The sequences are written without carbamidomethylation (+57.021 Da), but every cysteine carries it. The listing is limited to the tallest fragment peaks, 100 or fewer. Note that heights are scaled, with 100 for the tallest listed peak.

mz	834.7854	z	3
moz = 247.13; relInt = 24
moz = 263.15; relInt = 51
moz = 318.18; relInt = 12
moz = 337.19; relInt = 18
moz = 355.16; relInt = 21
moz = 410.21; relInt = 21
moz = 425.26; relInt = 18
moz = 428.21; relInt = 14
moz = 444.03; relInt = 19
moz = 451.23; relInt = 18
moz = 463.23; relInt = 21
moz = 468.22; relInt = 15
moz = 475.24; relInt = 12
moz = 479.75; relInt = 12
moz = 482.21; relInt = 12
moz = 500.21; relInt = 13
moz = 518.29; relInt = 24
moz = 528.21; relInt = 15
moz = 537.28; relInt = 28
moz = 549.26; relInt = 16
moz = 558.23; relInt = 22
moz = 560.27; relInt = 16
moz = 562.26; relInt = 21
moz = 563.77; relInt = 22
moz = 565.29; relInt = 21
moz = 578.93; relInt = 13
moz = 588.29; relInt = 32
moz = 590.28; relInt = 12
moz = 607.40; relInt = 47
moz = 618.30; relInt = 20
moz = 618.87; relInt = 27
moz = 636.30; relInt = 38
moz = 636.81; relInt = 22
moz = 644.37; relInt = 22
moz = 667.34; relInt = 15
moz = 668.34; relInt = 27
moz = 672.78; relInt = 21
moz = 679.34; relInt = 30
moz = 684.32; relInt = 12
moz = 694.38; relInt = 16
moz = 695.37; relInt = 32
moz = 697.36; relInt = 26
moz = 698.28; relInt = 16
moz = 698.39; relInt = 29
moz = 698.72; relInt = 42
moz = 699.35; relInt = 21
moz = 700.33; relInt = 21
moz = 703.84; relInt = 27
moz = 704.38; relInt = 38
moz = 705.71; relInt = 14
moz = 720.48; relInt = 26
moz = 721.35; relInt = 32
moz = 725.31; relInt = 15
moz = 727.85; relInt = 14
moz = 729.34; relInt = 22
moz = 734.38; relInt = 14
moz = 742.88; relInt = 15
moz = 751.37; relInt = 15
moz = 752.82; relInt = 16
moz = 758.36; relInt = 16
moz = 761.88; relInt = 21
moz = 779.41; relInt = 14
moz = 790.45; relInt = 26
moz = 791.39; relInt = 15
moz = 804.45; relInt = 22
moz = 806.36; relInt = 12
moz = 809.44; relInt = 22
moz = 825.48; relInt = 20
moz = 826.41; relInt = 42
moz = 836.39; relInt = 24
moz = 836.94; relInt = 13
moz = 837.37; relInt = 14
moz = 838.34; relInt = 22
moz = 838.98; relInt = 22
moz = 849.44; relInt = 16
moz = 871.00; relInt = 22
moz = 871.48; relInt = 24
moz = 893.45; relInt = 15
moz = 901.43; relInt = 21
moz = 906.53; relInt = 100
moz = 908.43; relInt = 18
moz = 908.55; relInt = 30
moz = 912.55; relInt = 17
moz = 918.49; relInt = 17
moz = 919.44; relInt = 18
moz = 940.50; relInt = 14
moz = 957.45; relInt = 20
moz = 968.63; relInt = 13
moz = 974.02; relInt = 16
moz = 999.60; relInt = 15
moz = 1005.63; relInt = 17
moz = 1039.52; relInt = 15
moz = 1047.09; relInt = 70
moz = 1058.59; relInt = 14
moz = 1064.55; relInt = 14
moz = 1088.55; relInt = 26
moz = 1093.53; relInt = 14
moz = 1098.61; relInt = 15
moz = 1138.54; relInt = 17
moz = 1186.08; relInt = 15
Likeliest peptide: VYFPGYVMIEANLVGEIPHIIK - fairly high, 90%
Modifications: none | Elemental formula: C120H184N26O30S | Precursor mass error: -1.9 ppm | Bond coverage: 8 of 21 | Measured neutral mass: 2501.334 Da
Fragment matches:
607.40  y5
720.48  y6
425.26  y7++
906.53  y8
1005.63  y9
838.98  y15++
1047.09  y19++
698.39  y19+++
410.21  b3
826.41  b7
957.45  b8

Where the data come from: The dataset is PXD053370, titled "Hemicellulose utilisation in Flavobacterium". Species sampled: Flavobacterium sp. F52. Sample conditions: material: whole cells; medium: minimal A medium with glucose. Peptides were produced with trypsin as the protease. Spectra from Orbitrap Fusion.